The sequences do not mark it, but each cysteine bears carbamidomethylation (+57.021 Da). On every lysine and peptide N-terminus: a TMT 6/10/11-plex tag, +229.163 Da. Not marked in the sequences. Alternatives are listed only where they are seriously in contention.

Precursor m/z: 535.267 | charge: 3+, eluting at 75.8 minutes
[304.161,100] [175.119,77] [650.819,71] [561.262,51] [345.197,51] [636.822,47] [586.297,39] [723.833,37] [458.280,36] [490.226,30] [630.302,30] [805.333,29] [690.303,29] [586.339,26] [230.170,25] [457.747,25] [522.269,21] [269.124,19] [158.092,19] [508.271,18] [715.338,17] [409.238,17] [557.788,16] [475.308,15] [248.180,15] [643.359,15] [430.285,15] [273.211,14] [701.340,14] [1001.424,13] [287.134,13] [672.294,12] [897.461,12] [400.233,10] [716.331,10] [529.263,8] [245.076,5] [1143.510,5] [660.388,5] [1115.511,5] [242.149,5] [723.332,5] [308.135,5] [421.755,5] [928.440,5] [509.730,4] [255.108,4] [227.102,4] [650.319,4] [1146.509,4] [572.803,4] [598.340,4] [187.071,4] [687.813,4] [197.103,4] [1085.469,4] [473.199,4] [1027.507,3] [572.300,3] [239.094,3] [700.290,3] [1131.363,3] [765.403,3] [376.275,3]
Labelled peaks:
175.119  y1
304.161  y2
490.226  y4
561.262  y5
690.303  y6
805.333  y7
509.730  y9++
1146.509  y10
630.302  y11++
345.197  b1
458.280  b2
586.339  b3
643.359  b4
400.233  b5++
457.747  b6++
522.269  b7++
557.788  b8++
586.297  b9++
650.819  b10++
715.338  b11++
158.092  y1-NH3
287.134  y2-NH3
473.199  y4-NH3
672.294  y6-H2O
1001.424  y9-NH3
897.461  b6-NH3
430.285  a2
529.263  precursor-H2O+++
187.071  internal GE
242.149  internal LQ
245.076  internal DE
230.170  whole tag
Proposed peptide: DLQGRDEAGEER
Match confidence: 99%
Mods: only the fixed ones | Share of listed intensity explained: 73% | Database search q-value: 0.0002 | Residues whose order the peaks leave open: none

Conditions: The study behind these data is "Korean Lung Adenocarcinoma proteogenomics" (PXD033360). The sample was sourced from Homo sapiens. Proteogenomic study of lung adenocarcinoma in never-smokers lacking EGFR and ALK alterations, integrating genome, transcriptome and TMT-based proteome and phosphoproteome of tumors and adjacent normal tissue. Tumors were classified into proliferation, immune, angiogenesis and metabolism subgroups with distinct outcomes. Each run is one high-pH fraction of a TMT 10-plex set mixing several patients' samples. The sample was digested using trypsin. Spectra from Q Exactive, fragmentation method HCD.